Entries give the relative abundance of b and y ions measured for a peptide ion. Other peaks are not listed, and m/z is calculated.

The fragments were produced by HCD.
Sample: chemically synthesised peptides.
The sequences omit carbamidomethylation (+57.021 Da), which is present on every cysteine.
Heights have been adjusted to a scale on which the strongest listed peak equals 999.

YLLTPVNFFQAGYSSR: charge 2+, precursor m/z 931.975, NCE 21
175.119(16)[y1] 262.151(30)[y2] 277.155(459)[b2] 349.183(104)[y3] 390.239(299)[b3] 491.286(696)[b4]
512.246(32)[y4] 569.268(99)[y5] 588.339(14)[b5] 588.775(2)[y10++] 640.305(112)[y6] 686.836(566)[y12++]
737.360(389)[y13++] 768.363(93)[y7] 793.902(190)[y14++] 801.451(26)[b7] 850.444(28)[y15++] 915.432(149)[y8]
948.519(37)[b8] 1062.500(76)[y9] 1095.587(18)[b9] 1176.543(121)[y10] 1223.646(24)[b10] 1275.612(29)[y11]
1294.683(19)[b11] 1351.704(7)[b12] 1372.664(999)[y12] 1473.712(156)[y13] 1514.768(20)[b13] 1586.796(51)[y14]

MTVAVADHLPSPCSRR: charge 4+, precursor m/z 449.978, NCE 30
175.119(283)[y1] 233.095(155)[b2] 338.171(42)[y5++] 370.526(33)[y9+++] 430.214(716)[y7++] 432.547(146)[y11+++]
465.570(323)[y12+++] 486.756(230)[y8++] 489.249(357)[y13+++] 522.272(137)[y14+++] 555.285(754)[y9++] 612.799(222)[y10++]
648.317(817)[y11++] 697.852(469)[y12++] 733.370(999)[y13++] 859.420(51)[y7]

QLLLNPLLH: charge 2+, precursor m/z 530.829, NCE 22
156.077(197)[y1] 242.150(357)[b2] 269.161(74)[y2] 353.716(69)[y6++] 355.234(214)[b3] 382.245(13)[y3]
410.258(164)[y7++] 466.800(26)[y8++] 468.318(63)[b4] 479.298(999)[y4] 582.361(36)[b5] 593.341(946)[y5]
706.425(595)[y6] 792.498(21)[b7] 819.509(674)[y7] 905.582(53)[b8] 932.593(38)[y8]

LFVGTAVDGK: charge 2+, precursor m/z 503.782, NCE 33
147.113(32)[y1] 204.134(202)[y2] 245.137(2)[y5++] 261.160(861)[b2] 295.661(6)[y6++] 319.161(312)[y3]
360.228(27)[b3] 373.706(9)[y8++] 417.250(8)[b4] 418.230(143)[y4] 447.240(8)[y9++] 489.267(121)[y5]
589.334(4)[b6] 590.314(123)[y6] 647.336(814)[y7] 746.404(999)[y8] 893.473(147)[y9]

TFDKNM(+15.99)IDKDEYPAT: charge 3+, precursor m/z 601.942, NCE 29
120.066(999)[y1] 191.103(91)[y2] 249.123(440)[b2] 288.155(607)[y3] 364.150(172)[b3] 377.165(67)[b6++]
451.219(27)[y4] 491.221(59)[b8++] 492.245(67)[b4] 555.268(35)[b9++] 606.288(95)[b5] 612.782(223)[b10++]
677.303(459)[b11++] 753.324(162)[b6] 758.835(925)[b12++] 778.351(89)[y13++] 807.361(54)[b13++] 842.880(174)[b14++]
851.885(28)[y14++] 866.408(156)[b7] 938.410(29)[y8] 981.435(156)[b8] 1109.530(24)[b9] 1224.557(24)[b10]
1353.599(35)[b11] 1516.662(15)[b12]

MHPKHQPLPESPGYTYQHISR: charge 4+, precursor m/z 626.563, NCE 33
175.119(119)[y1] 256.651(41)[y4++] 262.151(102)[y2] 269.107(999)[b2] 375.235(102)[y3] 380.190(41)[b6++]
402.212(41)[y6++] 428.716(50)[b7++] 452.735(47)[y7++] 485.258(151)[b8++] 494.254(41)[b4] 512.294(182)[y4]
534.267(53)[y8++] 562.778(61)[y9++] 611.304(460)[y10++] 640.353(157)[y5] 641.822(56)[b11++] 654.820(260)[y11++]
670.666(48)[y17+++] 710.339(46)[b18+++] 745.715(91)[y19+++] 759.372(172)[b6] 767.868(506)[y13++] 803.416(208)[y6]
872.936(53)[y15++] 904.464(223)[y7] 969.509(54)[b8] 1067.527(77)[y8] 1124.548(106)[y9] 1221.601(257)[y10]
1308.633(96)[y11]

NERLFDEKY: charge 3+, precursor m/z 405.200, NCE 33
182.081(419)[y1] 200.601(64)[b3++] 244.093(62)[b2] 277.626(47)[y4++] 310.176(999)[y2] 351.161(49)[y5++]
400.194(464)[b3] 439.219(526)[y3] 485.753(46)[y7++] 513.278(181)[b4] 550.275(50)[y8++] 554.246(938)[y4]
660.346(30)[b5] 701.314(149)[y5] 775.373(77)[b6]

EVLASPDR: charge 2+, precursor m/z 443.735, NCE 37
175.119(742)[y1] 229.118(279)[b2] 290.146(65)[y2] 387.199(398)[y3] 474.231(743)[y4] 545.268(999)[y5]
658.352(858)[y6] 757.420(23)[y7]

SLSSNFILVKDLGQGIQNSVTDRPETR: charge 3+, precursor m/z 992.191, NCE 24
175.119(443)[y1] 201.123(241)[b2] 276.167(318)[y2] 329.685(702)[y5++] 405.209(214)[y3] 636.299(222)[b6]
749.383(220)[b7] 829.416(342)[y15++] 885.958(700)[y16++] 943.472(497)[y17++] 1007.519(999)[y18++] 1057.053(767)[y19++]
1113.595(863)[y20++] 1170.138(316)[y21++] 1387.725(301)[y25++]

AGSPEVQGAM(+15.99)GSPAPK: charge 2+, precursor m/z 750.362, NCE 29
129.066(9)[b2] 147.113(9)[y1] 216.098(38)[b3] 244.166(277)[y2] 313.151(20)[b4] 315.203(19)[y3]
412.255(194)[y4] 442.193(118)[b5] 480.234(17)[y10++] 499.287(40)[y5] 529.769(45)[y11++] 541.262(151)[b6]
556.309(107)[y6] 594.290(7)[y12++] 642.816(999)[y13++] 669.320(89)[b7] 686.332(118)[y14++] 703.344(97)[y7]
714.843(6)[y15++] 726.342(13)[b8] 774.381(71)[y8] 797.379(22)[b9] 831.403(493)[y9] 944.414(14)[b10]
959.461(393)[y10] 1001.436(5)[b11] 1058.530(221)[y11] 1088.468(25)[b12] 1187.573(60)[y12] 1256.558(28)[b14]
1284.625(52)[y13]

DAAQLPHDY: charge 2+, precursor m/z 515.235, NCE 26
182.081(22)[y1] 187.071(790)[b2] 258.108(312)[b3] 266.114(10)[y4++] 297.108(24)[y2] 386.167(217)[b4]
386.685(62)[y6++] 422.203(180)[y7++] 434.167(300)[y3] 457.722(23)[y8++] 499.251(97)[b5] 531.220(999)[y4]
596.304(5)[b6] 644.304(625)[y5] 733.363(9)[b7] 772.362(326)[y6] 843.400(505)[y7] 848.390(10)[b8]
914.437(5)[y8]

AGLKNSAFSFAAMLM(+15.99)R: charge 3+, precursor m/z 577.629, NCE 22
175.119(76)[y1] 283.643(27)[y4++] 319.162(59)[y5++] 321.682(19)[b7++] 322.154(106)[y2] 354.680(102)[y6++]
395.216(86)[b8++] 428.214(152)[y7++] 435.238(333)[y3] 438.732(173)[b9++] 471.730(61)[y8++] 512.267(160)[b10++]
545.265(47)[y9++] 547.785(470)[b11++] 566.279(574)[y4] 571.320(102)[b6] 583.304(248)[b12++] 637.316(999)[y5]
642.357(229)[b7] 648.824(50)[b13++] 708.353(642)[y6] 789.425(237)[b8] 855.422(151)[y7] 876.457(317)[b9]
942.454(130)[y8] 1023.526(82)[b10] 1094.563(16)[b11] 1165.600(47)[b12]